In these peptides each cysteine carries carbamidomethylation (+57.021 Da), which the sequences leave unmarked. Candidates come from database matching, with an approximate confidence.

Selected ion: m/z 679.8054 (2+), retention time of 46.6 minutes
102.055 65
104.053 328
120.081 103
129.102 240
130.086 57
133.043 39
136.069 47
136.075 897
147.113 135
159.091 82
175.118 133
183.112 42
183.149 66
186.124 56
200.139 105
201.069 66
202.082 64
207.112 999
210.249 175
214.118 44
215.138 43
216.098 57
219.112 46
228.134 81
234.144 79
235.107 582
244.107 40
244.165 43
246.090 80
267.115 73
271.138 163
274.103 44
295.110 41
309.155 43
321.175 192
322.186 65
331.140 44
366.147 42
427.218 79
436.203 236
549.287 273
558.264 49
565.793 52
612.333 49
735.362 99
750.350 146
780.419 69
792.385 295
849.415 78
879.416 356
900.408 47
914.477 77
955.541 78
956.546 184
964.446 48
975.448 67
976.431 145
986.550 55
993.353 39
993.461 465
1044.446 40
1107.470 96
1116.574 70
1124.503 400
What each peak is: 104.053: immonium M, 129.102: y1-H2O+, 130.086: y1-NH3+, 136.075: immonium Y, 147.113: y1+, 159.091: immonium W, 202.082: internal NS, 207.112: a2+, 234.144: y2+, 235.107: b2+, 244.107: internal GW, 246.090: internal MN, 267.115: internal YM-CO, 295.110: internal YM, 321.175: y3+, 331.140: internal SGW, 366.147: b3+, 436.203: y4+, 549.287: y5+, 735.362: y6+, 792.385: y7+, 879.416: y8+, 975.448: y9-H2O+, 976.431: y9-NH3+, 993.461: y9+, 1124.503: y10+
Ranking:
#1 AYMNSGWLDSSK (99%)
Monoisotopic mass: 1357.5973 Da | Precursor error: -0.7 ppm | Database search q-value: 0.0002 | Measured neutral mass: 1357.596 Da | Residues the ladder does not order: A1-Y2

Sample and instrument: Sample organism: Actinia fragacea. Experimental condition: material: nematocysts; extract: SDT buffer protein extract, trypsin digest. Protease: trypsin. The instrument was Q Exactive HF.